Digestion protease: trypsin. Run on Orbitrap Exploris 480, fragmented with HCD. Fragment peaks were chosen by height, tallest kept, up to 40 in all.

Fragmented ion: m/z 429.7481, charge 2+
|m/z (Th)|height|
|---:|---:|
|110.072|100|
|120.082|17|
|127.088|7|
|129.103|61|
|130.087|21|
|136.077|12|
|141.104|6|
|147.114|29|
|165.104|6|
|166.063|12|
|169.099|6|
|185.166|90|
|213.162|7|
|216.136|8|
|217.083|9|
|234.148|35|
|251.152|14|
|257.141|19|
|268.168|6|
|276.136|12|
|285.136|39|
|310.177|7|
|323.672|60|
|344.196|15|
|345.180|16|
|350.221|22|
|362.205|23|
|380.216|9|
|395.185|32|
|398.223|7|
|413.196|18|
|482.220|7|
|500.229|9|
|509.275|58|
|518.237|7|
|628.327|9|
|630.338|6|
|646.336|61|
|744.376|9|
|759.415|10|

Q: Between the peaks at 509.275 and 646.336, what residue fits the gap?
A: It works out to 137.061, which fits histidine (H) (residue mass 137.059).

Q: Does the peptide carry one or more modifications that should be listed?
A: No, there is none to report.

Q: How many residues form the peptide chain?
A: Length: 7 residues.

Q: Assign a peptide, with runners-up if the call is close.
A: VIHFQSK (0.99)

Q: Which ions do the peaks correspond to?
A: 110.072 (immonium H), 120.082 (immonium F), 129.103 (y1-H2O), 130.087 (y1-NH3), 147.114 (y1), 185.166 (a2), 213.162 (b2), 216.136 (y2-H2O), 234.148 (y2), 251.152 (internal-IH), 257.141 (internal-HF-CO), 276.136 (internal-FQ), 285.136 (internal-HF), 323.672 (y5++), 344.196 (y3-H2O), 345.180 (y3-NH3), 350.221 (b3), 362.205 (y3), 380.216 (y6++), 398.223 (internal-IHF), 413.196 (internal-HFQ), 500.229 (internal-HFQS), 509.275 (y4), 628.327 (y5-H2O), 646.336 (y5), 759.415 (y6)

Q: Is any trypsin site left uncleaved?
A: Zero missed sites.

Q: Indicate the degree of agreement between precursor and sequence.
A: m/z (calc) = 429.7452; error = +6.6 ppm.

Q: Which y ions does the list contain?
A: y1, y2, y3, y4, y5 and y6.

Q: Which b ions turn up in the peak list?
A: b2 and b3.